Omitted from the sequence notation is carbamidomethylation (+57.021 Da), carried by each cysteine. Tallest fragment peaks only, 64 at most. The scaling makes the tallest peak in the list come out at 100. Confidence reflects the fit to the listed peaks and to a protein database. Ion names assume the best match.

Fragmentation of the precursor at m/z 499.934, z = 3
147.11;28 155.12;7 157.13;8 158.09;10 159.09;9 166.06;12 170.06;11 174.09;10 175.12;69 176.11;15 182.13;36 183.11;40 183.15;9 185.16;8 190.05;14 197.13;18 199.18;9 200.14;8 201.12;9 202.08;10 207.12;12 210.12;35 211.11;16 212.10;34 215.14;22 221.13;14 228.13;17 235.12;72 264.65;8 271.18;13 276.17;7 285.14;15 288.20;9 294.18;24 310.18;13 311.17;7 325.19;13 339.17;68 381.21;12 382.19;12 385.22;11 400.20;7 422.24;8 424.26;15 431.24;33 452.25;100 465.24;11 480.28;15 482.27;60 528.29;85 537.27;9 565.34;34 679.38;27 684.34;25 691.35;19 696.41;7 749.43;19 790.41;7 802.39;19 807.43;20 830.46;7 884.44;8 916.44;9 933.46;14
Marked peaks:
y1	147.11
y2	294.18
y3	431.24
y4	528.29
y4^2+	264.65
y5	691.35
y7	933.46
b2	228.13
b3	339.17
b4	452.25
b5	565.34
b6	679.38
b7	807.43
y2-H2O	276.17
y6-NH3	802.39
y7-NH3	916.44
b2-H2O	210.12
b2-NH3	211.11
b7-NH3	790.41
a2	200.14
a3	311.17
a4	424.26
PH-CO internal	207.12
PH internal	235.12
HF internal	285.14
PHF internal	382.19
Match: QVE(-h2o)ILNQYPHFK - 90%
PTMs: dehydration on E3
Chemical formula: C71H104N18O18
Explained intensity: 53%
Cleavages seen: 10 of 11
Precursor neutral mass: 1496.780 Da
Residues the ladder does not order: Q1-V2

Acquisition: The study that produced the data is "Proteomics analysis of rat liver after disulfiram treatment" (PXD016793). The sample under study is from Rattus norvegicus. Sample details: strain: Sprague-Dawley; material: liver; treatment: disulfiram; dose: 100 mg/kg body weight; medium: standard diet; time: 12 weeks. Cleaved with trypsin. Mass spectrometer: Q Exactive. Fragmentation method: HCD.